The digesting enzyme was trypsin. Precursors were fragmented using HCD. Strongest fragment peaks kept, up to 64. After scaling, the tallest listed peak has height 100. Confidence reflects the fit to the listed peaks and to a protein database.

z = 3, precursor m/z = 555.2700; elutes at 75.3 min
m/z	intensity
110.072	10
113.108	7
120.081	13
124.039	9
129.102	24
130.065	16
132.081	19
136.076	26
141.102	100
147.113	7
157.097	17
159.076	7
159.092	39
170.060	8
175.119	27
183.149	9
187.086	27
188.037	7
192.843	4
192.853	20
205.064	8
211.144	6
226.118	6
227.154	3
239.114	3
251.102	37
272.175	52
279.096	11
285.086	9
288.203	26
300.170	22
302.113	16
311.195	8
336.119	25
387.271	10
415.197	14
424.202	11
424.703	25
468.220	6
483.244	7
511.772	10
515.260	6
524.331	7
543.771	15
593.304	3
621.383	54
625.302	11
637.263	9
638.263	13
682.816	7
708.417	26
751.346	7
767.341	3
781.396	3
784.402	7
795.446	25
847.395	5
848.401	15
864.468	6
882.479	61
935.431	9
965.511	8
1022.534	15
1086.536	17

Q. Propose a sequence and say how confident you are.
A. LWDYGM[Oxidation]SSSPHVLR [99%]

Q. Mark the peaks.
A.
882.479 → y8+
621.383 → y5+
272.175 → a2+
159.092 → immonium W
251.102 → internal DY-CO
175.119 → y1+
288.203 → y2+
136.076 → immonium Y
708.417 → y6+
336.119 → internal DYG
795.446 → y7+
300.170 → b2+
1086.536 → y10+
302.113 → internal WD
1022.534 → y10-CH4SO+
543.771 → y10++
415.197 → b3+
625.302 → y11++
279.096 → internal DY
387.271 → y3+
110.072 → immonium H
511.772 → y10-CH4SO++
965.511 → y9-CH4SO+
205.064 → internal GM[Oxidation]
311.195 → y5++
524.331 → y4+
682.816 → y12++
864.468 → y8-H2O+
515.260 → y9++
767.341 → y13-NH3++
593.304 → y11-CH4SO++

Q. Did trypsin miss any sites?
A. No missed cleavages.

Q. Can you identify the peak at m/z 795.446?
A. The ion y7+ accounts for m/z 795.446: the last 7 residues (SSPHVLR), charge 1+.

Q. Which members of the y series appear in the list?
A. y1, y2, y3, y4, y5, y6, y7, y8, y9, y10, y11 and y12.